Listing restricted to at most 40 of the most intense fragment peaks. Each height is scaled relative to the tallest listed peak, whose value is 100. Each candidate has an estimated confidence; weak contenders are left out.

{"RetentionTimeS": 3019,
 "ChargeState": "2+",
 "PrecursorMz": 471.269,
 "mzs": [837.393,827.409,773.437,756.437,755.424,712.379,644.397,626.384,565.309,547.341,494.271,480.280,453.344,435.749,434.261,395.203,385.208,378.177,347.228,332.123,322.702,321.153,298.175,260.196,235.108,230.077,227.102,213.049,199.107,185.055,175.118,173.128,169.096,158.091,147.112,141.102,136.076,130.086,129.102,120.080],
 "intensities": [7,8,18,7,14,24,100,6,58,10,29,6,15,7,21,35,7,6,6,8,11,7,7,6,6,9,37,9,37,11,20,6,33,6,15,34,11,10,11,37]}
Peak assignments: y1 (147.112) | y2 (260.196) | y3 (347.228) | y4 (434.261) | y5 (547.341) | y6 (644.397) | y6++ (322.702) | y7 (773.437) | y8++ (435.749) | b2 (169.096) | y1-H2O (129.102) | y1-NH3 (130.086) | y6-H2O (626.384) | y7-H2O (755.424) | a2 (141.102) | int(PE-CO) (199.107) | int(PE) (227.102) | int(PLS) (298.175) | int(PLSS) (385.208)
Possible sequences: {"APEPLSSLK": "99%"}
Calculated monoisotopic mass: 940.5229 Da; Intensity explained: 54%; Stretches of unproven order: none

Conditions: Derived from Homo sapiens. Experimental condition: strain: OSU-CLL; material: cells; treatment: alkyne-tagged analog 19; time: 2 h; extract: click-chemistry biotin azide streptavidin pull-down, tryptic digest. The proteins had been digested by trypsin. Fragmentation: HCD; instrument: Orbitrap Fusion Lumos.